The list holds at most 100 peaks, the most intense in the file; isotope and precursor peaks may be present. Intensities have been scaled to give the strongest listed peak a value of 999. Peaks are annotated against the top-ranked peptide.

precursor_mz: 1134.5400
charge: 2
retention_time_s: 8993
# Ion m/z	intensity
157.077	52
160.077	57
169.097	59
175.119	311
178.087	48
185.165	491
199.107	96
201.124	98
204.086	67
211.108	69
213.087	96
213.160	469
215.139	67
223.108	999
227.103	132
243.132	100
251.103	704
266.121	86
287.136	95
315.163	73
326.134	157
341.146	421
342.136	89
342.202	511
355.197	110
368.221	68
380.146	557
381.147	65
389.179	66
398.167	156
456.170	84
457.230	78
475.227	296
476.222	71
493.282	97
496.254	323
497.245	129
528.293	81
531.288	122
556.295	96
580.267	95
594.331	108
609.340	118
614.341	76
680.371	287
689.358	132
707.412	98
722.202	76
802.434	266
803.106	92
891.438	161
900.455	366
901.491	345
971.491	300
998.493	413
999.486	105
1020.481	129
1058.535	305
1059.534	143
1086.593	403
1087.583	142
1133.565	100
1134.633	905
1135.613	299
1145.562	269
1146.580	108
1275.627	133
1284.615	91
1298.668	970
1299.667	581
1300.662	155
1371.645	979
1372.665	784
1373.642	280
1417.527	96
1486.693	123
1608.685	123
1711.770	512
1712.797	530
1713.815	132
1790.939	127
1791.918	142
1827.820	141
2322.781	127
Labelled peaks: y1 175.119, y4 496.254, y5 609.340, y6 680.371, y8 900.455, y9 971.491, y10 1058.535, y11 1145.562, y13 1371.645, y14 1486.693, y16 1712.797, y17 1827.820, b2 213.160, b3 342.202, b5 556.295, a2 185.165, int LEVD 457.230, y10 isotope 1059.534, y16 isotope 1713.815
Top candidate: VLEVDPEN[+0.9840]PESSAGYAISAYR (prob. 0.99)
Elemental formula: C99H150N24O37
Calculated mass: 2267.0594 Da
Precursor mass error: +2.7 ppm
Intensity explained: 30%
Protein match: Antiviral innate immune response effector IFIT1 (IFIT1, P09914)
Residues: 167-187
Protein's organism: Homo sapiens

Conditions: The sample derives from Homo sapiens. Conditions of this sample: material: colon mucosa biopsy (sigmoid); clinical group: healthy control; method: nanoLC C18, Q Exactive Plus, positive DDA, label-free. Proteins were digested with trypsin. Peptides were fragmented with HCD.